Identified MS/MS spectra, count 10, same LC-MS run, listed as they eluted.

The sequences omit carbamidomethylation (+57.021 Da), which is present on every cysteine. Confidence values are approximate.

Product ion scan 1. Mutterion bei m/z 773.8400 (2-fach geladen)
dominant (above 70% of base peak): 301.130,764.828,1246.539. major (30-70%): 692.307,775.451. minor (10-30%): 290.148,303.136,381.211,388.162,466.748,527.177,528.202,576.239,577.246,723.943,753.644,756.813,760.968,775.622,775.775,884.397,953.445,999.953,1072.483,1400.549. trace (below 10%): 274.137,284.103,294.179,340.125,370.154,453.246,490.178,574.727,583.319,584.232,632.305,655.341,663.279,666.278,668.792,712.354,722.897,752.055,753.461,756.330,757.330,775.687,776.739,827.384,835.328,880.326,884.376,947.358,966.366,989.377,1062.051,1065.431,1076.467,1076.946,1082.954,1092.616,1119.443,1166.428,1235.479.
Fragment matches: 294.179 -> y2 | 301.130 -> b2 | 370.154 -> b3-H2O | 381.211 -> y3 | 388.162 -> b3 | 574.727 -> b11-H2O 2+ | 576.239 -> b5 | 583.319 -> y5 | 663.279 -> b6 | 692.307 -> y13 2+ | 712.354 -> y6 | 764.828 -> parent-H2O 2+ | 827.384 -> y7 | 835.328 -> b8 | 884.397 -> y8 | 1065.431 -> b10 | 1072.483 -> y10 | 1235.479 -> b12-H2O | 1246.539 -> y12 | 1400.549 -> b13
ID: YHSSTSGDETTSFK [firm]
Mass error: +4.6 ppm

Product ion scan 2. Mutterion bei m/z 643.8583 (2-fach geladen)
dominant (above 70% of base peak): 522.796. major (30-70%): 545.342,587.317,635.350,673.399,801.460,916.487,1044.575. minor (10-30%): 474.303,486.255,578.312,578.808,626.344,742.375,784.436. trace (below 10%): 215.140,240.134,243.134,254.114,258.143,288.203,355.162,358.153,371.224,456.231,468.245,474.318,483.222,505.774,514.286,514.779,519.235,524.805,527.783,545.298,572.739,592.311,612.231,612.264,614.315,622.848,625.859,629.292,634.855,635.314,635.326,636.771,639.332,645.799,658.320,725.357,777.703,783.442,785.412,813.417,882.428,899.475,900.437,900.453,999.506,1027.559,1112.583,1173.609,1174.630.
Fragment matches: 215.140 -> a2 | 240.134 -> internal EK-H2O | 243.134 -> b2 | 258.143 -> internal EK | 288.203 -> y2 | 371.224 -> b3 | 468.245 -> b4-H2O | 474.303 -> y4 | 486.255 -> b4 | 514.286 -> y9-NH3 2+ | 522.796 -> y9 2+ | 545.342 -> y5 | 578.312 -> y10-H2O 2+ | 578.808 -> y10-NH3 2+ | 587.317 -> y10 2+ | 614.315 -> b5 | 634.855 -> parent-H2O 2+ | 635.350 -> parent-NH3 2+ | 673.399 -> y6 | 725.357 -> b6-NH3 | 742.375 -> b6 | 783.442 -> y7-H2O | 784.436 -> y7-NH3 | 785.412 -> a7 | 801.460 -> y7 | 813.417 -> b7 | 882.428 -> b8-H2O | 899.475 -> y8-NH3 | 900.437 -> b8 | 916.487 -> y8 | 999.506 -> b9 | 1027.559 -> y9-NH3 | 1044.575 -> y9 | 1112.583 -> b10 | 1173.609 -> y10
ID: IEKDQQASVIR [firm]
Mass error: +2.4 ppm

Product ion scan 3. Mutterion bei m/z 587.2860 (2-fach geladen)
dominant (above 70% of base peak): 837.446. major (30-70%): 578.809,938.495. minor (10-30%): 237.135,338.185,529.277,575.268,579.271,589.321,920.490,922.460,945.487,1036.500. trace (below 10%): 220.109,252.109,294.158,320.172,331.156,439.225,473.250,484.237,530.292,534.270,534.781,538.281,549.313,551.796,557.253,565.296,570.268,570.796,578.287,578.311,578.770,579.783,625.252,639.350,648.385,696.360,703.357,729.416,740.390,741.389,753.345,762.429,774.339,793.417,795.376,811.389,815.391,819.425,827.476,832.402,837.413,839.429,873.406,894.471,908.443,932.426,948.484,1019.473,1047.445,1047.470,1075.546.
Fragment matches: 252.109 -> b2 | 549.313 -> y4 | 578.287 -> parent-H2O 2+ | 578.770 -> parent-NH3 2+ | 625.252 -> b5 | 648.385 -> y5 | 762.429 -> y6 | 922.460 -> y7 | 1019.473 -> y8-NH3 | 1036.500 -> y8
ID: HNCNVFINR [good]
Mass error: +5.6 ppm
Further peaks fit a co-eluting peptide: VHTPTTTVYR [z=2] - 237.135 -> b2 | 338.185 -> b3 | 639.350 -> y5 | 740.390 -> y6 | 837.446 -> b8 | 938.495 -> y8

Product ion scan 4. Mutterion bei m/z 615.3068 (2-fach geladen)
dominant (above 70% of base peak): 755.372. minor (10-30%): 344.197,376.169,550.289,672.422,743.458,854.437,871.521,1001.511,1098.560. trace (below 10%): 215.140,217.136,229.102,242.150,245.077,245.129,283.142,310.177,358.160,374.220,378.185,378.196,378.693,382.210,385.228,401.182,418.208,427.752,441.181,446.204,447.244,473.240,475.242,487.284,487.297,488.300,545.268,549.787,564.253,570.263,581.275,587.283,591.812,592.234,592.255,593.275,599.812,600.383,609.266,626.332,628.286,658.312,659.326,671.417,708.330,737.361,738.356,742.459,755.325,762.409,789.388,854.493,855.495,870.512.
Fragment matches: 229.102 -> b2 | 245.129 -> internal PF | 283.142 -> internal PAN | 310.177 -> y2 | 344.197 -> internal PFV | 358.160 -> b3-H2O | 376.169 -> b3 | 378.185 -> y6 2+ | 382.210 -> internal VPAN | 446.204 -> internal PANY | 447.244 -> a4 | 473.240 -> y3 | 475.242 -> b4 | 549.787 -> y9 2+ | 570.263 -> y4-NH3 | 587.283 -> y4 | 609.266 -> internal PANYY | 626.332 -> internal PFVPAN | 658.312 -> y5 | 738.356 -> y6-NH3 | 755.372 -> y6 | 854.437 -> y7 | 1001.511 -> y8 | 1098.560 -> y9
ID: MPFVPANYYK [firm]
Mass error: +3.2 ppm

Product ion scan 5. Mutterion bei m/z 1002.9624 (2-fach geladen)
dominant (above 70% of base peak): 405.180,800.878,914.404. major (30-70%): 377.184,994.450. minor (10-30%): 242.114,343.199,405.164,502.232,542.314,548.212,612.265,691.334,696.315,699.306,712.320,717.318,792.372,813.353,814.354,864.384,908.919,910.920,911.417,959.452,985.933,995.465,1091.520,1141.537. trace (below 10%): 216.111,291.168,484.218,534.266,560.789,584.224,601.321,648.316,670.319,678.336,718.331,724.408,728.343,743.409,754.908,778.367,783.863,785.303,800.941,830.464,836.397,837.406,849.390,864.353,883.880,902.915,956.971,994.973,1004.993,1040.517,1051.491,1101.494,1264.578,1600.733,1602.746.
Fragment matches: 242.114 -> b3 | 343.199 -> internal QLT | 377.184 -> a4 | 405.180 -> b4 | 484.218 -> b5-H2O | 502.232 -> b5 | 699.306 -> b7-H2O | 717.318 -> b7 | 792.372 -> y13-NH3 2+ | 800.878 -> y13 2+ | 836.397 -> a8 | 837.406 -> a8 13C | 864.384 -> b8 | 910.920 -> y15 2+ | 911.417 -> y15 2+ 13C | 959.452 -> y16 2+ | 994.450 -> parent-NH3 2+ | 995.465 -> y8-H2O | 1141.537 -> y9 | 1600.733 -> y13
ID: SPGYPSQFQLTTSECFR [good]
Mass error: +2.8 ppm

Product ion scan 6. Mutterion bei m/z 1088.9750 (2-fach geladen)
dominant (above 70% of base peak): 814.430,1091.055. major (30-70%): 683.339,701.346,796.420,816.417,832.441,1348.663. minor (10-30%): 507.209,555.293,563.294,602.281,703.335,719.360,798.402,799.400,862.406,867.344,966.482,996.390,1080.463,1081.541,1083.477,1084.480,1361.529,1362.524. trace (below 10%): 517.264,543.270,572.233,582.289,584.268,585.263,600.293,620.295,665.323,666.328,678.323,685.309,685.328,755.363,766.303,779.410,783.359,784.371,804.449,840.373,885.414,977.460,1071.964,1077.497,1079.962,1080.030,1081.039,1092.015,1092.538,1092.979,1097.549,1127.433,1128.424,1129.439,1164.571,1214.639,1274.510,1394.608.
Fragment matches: 507.209 -> b4 | 563.294 -> y4 | 602.281 -> b5-H2O | 620.295 -> b5 | 678.323 -> y5 | 755.363 -> a6 | 783.359 -> b6 | 840.373 -> b7 | 862.406 -> y7 | 1077.497 -> y9 | 1080.463 -> parent-NH3 2+ | 1394.608 -> y12
ID: IDDYLYGMETNPSDPQYR [good]
Mass error: -3.0 ppm

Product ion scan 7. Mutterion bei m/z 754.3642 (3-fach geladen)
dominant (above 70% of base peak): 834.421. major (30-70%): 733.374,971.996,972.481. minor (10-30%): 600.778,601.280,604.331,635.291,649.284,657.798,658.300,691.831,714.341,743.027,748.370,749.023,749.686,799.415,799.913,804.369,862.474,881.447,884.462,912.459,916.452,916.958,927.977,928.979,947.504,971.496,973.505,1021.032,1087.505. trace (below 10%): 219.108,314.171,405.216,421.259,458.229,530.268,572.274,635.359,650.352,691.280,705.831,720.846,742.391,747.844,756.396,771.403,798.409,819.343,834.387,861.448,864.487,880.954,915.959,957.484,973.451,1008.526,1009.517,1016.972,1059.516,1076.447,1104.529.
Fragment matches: 600.778 -> b11 2+ | 601.280 -> b11 2+ 13C | 604.331 -> y5 | 649.284 -> b12-NH3 2+ | 657.798 -> b12 2+ | 658.300 -> b12 2+ 13C | 691.280 -> b6 | 705.831 -> b13-NH3 2+ | 714.341 -> b13 2+ | 720.846 -> y13-NH3 2+ | 733.374 -> y6 | 748.370 -> parent-H2O 3+ | 804.369 -> b7 | 834.421 -> y7 | 927.977 -> y16 2+ | 947.504 -> y8 | 971.496 -> y17 2+ | 971.996 -> y17 2+ 13C
ID: DGFSFHLPANNNLTESQIEK [good]
Mass error: -2.3 ppm

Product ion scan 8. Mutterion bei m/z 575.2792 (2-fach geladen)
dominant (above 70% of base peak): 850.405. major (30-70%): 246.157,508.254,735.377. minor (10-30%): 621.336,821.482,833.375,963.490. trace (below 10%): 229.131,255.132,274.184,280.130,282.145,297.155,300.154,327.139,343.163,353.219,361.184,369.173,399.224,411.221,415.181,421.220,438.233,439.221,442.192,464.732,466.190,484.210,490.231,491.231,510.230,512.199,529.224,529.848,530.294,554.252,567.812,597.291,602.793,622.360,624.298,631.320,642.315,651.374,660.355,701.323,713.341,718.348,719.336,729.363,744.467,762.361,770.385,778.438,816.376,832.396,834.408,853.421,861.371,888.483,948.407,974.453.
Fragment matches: 229.131 -> y2-NH3 | 246.157 -> y2 | 282.145 -> b3-H2O | 300.154 -> b3 | 343.163 -> internal LDN | 361.184 -> y3 | 415.181 -> b4 | 490.231 -> internal DNIF | 491.231 -> y4-NH3 | 508.254 -> y4 | 512.199 -> b5-NH3 | 529.224 -> b5 | 621.336 -> y5 | 624.298 -> b6-H2O | 642.315 -> b6 | 718.348 -> y6-NH3 | 735.377 -> y6 | 832.396 -> y7-H2O | 833.375 -> y7-NH3 | 850.405 -> y7 | 963.490 -> y8
ID: DALDNIFDAR [firm]
Mass error: -2.0 ppm

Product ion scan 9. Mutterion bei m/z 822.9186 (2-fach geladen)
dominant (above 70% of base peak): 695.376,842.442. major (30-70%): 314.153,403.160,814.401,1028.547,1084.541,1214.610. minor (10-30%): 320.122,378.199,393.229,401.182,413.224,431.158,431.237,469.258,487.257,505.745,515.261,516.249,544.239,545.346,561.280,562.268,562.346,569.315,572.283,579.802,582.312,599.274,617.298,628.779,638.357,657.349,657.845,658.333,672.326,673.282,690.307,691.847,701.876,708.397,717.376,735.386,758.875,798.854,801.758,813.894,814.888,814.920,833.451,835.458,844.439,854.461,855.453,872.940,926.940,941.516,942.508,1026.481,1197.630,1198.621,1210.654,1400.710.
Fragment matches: 314.153 -> b3-H2O | 378.199 -> y4 | 413.224 -> b4-H2O | 431.237 -> b4 | 617.298 -> b6 | 638.357 -> y6 | 657.349 -> y13 2+ | 691.847 -> y14-H2O 2+ | 695.376 -> y7 | 814.401 -> parent-NH3 2+ | 842.442 -> y8 | 941.516 -> y9 | 1028.547 -> y10 | 1214.610 -> y12 | 1400.710 -> y14
ID: LMSVGESVFGLFSGSK [firm]
Mass error: -0.2 ppm

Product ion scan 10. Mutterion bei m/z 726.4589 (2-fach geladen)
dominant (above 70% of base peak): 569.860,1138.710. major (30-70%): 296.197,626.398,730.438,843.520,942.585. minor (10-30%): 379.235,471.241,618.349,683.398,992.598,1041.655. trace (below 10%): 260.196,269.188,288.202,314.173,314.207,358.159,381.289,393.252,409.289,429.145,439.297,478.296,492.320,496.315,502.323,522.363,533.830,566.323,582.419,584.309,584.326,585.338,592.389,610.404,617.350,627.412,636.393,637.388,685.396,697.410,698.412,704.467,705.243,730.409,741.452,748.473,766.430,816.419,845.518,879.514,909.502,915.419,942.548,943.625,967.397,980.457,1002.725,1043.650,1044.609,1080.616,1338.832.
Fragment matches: 260.196 -> y2 | 296.197 -> b3-H2O | 314.207 -> b3 | 358.159 -> internal LDE | 393.252 -> b4-H2O | 492.320 -> b5-H2O | 502.323 -> y4 | 522.363 -> internal PVVLL | 569.860 -> y10 2+ | 617.350 -> y5 | 626.398 -> y11 2+ | 637.388 -> internal PVVLLD | 704.467 -> b7-H2O | 730.438 -> y6 | 843.520 -> y7 | 942.585 -> y8 | 1041.655 -> y9 | 1138.710 -> y10 | 1338.832 -> y12
ID: ISLPVVLLDELLK [firm]
Mass error: +1.5 ppm

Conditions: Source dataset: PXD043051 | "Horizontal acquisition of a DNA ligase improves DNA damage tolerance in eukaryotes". The sample under study is from Adineta vaga. Conditions of this sample: material: whole animal soluble protein extract. enzyme=trypsin. Mass spectrometer used: timsTOF Pro.